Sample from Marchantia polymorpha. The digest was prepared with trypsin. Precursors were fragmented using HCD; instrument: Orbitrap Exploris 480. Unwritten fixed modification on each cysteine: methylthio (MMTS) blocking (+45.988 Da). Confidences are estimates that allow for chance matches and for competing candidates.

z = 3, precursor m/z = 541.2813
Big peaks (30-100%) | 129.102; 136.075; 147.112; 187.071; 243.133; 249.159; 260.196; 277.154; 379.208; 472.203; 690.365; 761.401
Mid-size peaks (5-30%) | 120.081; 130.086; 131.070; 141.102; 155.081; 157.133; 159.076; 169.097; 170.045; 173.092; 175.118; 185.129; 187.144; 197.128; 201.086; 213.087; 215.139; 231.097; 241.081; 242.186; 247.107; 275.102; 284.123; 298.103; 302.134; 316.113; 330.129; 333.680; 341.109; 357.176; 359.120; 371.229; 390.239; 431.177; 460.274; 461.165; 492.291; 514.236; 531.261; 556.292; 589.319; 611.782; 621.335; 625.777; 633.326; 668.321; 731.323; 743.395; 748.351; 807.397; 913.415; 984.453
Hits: {"YILENDLATEAELK": "99%"}
Modified residues: none | Elemental formula: C72H116N16O26 | Matched intensity: 64% | Taxon: Marchantia polymorpha | Order not shown by the fragments: Y1-I2, E4-N5, A11-E12
Matched peaks:
  147.112 y1 +K
  260.196 y2 +L
  460.274 y4 +AE
  589.319 y5 +E
  690.365 y6 +T
  761.401 y7 +A
  277.154 b2 +YI
  390.239 b3 +L
  633.326 b5 +EN
  748.351 b6 +D
  129.102 y1-H2O
  130.086 y1-NH3
  242.186 y2-H2O
  371.229 y3-H2O
  743.395 y7-H2O
  731.323 b6-NH3
  249.159 a2
  155.081 internal AT-H2O
  157.133 internal LA-CO
  173.092 internal AT
  185.129 internal LA
  201.086 internal EA
  213.087 internal TE-H2O
  215.139 internal LE-CO
  231.097 internal TE
  243.133 internal LE
  284.123 internal ATE-H2O
  302.134 internal ATE
  330.129 internal EAE
  341.109 internal END-H2O
  357.176 internal LEN
  359.120 internal END
  431.177 internal TEAE
  472.203 internal LEND
  136.075 immonium Y